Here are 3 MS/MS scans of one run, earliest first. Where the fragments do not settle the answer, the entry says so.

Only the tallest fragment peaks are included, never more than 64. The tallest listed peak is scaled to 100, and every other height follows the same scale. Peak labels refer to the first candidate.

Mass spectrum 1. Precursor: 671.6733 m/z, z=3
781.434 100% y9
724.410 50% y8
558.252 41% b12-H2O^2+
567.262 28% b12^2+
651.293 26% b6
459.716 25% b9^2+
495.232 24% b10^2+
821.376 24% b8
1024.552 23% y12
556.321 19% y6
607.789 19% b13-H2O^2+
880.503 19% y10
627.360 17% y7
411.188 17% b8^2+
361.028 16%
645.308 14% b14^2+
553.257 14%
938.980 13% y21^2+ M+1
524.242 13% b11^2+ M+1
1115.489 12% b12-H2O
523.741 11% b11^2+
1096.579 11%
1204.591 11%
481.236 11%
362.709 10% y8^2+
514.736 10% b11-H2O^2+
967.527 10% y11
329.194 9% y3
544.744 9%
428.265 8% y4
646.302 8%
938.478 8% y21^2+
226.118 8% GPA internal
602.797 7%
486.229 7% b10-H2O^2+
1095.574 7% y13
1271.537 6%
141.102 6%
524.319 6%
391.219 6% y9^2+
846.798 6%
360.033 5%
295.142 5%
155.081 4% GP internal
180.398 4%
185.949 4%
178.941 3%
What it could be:
  HGNRGEP(+15.99)GPAGSVGPAGAVGPR: 0.75

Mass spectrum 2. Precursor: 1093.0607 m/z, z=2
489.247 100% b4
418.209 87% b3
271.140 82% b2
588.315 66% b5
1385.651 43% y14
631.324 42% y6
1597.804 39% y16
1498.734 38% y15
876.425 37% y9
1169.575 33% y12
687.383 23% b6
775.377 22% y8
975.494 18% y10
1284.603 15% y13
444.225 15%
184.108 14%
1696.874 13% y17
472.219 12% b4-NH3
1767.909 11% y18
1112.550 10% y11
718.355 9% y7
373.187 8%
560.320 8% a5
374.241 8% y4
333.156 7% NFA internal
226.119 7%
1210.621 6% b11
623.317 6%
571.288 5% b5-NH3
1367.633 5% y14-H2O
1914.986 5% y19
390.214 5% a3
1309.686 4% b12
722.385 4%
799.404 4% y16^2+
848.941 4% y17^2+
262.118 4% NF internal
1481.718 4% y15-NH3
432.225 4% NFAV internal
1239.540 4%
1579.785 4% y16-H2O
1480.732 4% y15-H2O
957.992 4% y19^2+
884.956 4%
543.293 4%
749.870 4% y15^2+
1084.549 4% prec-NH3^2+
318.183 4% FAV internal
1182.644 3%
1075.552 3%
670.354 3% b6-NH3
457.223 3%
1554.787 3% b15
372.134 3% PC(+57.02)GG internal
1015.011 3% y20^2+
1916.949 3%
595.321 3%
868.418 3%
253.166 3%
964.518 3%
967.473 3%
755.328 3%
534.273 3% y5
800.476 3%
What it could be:
  (+57.02)-VNFAVVITDGHVTGSPC(+57.02)GGIK: 0.70

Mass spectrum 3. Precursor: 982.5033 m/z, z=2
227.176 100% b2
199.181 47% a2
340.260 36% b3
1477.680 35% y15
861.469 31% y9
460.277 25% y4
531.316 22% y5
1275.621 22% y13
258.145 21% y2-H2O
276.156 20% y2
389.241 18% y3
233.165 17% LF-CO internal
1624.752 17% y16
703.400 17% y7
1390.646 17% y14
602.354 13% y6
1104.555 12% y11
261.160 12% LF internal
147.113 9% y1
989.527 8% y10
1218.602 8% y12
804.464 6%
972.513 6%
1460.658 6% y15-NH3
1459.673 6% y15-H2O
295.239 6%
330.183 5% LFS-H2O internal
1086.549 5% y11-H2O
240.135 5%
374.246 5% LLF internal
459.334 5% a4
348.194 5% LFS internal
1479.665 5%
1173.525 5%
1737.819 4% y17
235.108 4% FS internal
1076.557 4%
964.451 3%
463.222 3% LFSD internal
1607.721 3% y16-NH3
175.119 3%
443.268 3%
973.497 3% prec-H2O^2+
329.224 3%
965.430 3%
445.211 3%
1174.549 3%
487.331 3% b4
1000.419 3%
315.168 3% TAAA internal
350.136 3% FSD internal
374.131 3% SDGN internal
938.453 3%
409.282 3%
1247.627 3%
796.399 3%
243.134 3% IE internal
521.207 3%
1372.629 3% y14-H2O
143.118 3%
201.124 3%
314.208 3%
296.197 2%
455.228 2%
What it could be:
  LLLFSDGNS(+27.99)QGTTAAAIEK: 0.90
Formula: C85H138N22O31
Mass error: +1.1 ppm

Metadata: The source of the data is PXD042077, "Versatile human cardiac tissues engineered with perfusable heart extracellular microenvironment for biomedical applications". The sample derives from Sus scrofa domesticus. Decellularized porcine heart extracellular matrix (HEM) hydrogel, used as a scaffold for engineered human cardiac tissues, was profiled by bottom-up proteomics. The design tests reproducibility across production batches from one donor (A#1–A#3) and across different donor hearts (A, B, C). Conditions of this sample: material: decellularized heart extracellular matrix hydrogel. The proteins underwent trypsin digestion. Spectra from Q Exactive HF, fragmentation method HCD.